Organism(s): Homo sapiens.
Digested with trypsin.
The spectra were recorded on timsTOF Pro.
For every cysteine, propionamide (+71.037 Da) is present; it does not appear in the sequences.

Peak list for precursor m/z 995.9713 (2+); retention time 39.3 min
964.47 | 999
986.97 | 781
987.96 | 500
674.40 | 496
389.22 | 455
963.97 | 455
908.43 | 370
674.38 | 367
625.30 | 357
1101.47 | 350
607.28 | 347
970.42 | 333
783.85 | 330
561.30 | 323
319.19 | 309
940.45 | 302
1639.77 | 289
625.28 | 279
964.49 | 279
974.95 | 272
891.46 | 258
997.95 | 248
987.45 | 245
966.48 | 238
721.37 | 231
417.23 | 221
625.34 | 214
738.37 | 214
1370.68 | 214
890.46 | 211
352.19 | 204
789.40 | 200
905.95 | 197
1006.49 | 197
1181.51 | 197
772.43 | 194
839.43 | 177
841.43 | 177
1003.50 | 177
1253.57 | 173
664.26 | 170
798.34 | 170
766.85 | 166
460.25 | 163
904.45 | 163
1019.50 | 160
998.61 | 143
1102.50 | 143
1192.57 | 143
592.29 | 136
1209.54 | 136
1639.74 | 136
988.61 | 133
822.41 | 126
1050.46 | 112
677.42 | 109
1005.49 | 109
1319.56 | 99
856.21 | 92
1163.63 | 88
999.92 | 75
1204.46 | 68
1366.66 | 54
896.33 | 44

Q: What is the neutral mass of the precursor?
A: 1989.928 Da [(m/z − 1.00728) × 2].

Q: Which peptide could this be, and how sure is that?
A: LHTTGDLTM[+15.9949]DTDLTAANGK
Est. probability: 99%
Other possibilities: n/a

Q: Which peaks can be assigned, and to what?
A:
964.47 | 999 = parent-CH4SO^2+ M+1
986.97 | 781 = parent-H2O^2+
987.96 | 500 = parent-NH3^2+ M+1
674.40 | 496 = ?
389.22 | 455 = y4
963.97 | 455 = parent-CH4SO^2+
908.43 | 370 = ?
674.38 | 367 = y7
625.30 | 357 = b6
1101.47 | 350 = b10
607.28 | 347 = b6-H2O
970.42 | 333 = ?
783.85 | 330 = ?
561.30 | 323 = y6
319.19 | 309 = ?
940.45 | 302 = ?
1639.77 | 289 = ?
625.28 | 279 = ?
964.49 | 279 = ?
974.95 | 272 = ?
891.46 | 258 = ?
997.95 | 248 = ?
987.45 | 245 = parent-NH3^2+
966.48 | 238 = ?
721.37 | 231 = ?
417.23 | 221 = ?
625.34 | 214 = ?
738.37 | 214 = b7
1370.68 | 214 = ?
890.46 | 211 = y9
352.19 | 204 = b3
789.40 | 200 = y8
905.95 | 197 = ?
1006.49 | 197 = ?
1181.51 | 197 = ?
772.43 | 194 = ?
839.43 | 177 = b8
841.43 | 177 = ?
1003.50 | 177 = ?
1253.57 | 173 = y12
664.26 | 170 = ?
798.34 | 170 = ?
766.85 | 166 = ?
460.25 | 163 = y5
904.45 | 163 = ?
1019.50 | 160 = ?
998.61 | 143 = ?
1102.50 | 143 = ?
1192.57 | 143 = ?
592.29 | 136 = ?
1209.54 | 136 = ?
1639.74 | 136 = y16
988.61 | 133 = ?
822.41 | 126 = ?
1050.46 | 112 = ?
677.42 | 109 = ?
1005.49 | 109 = y10
1319.56 | 99 = ?
856.21 | 92 = ?
1163.63 | 88 = ?
999.92 | 75 = ?
1204.46 | 68 = ?
1366.66 | 54 = y13
896.33 | 44 = ?

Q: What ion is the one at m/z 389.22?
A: m/z 389.22: y4, the last 4 residues (ANGK), charge 1+.

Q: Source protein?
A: Heat shock 70 kDa protein 12A (HSPA12A, O43301), residues 143 to 161.

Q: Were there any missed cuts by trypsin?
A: None present.

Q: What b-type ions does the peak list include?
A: b3, b6, b7, b8 and b10.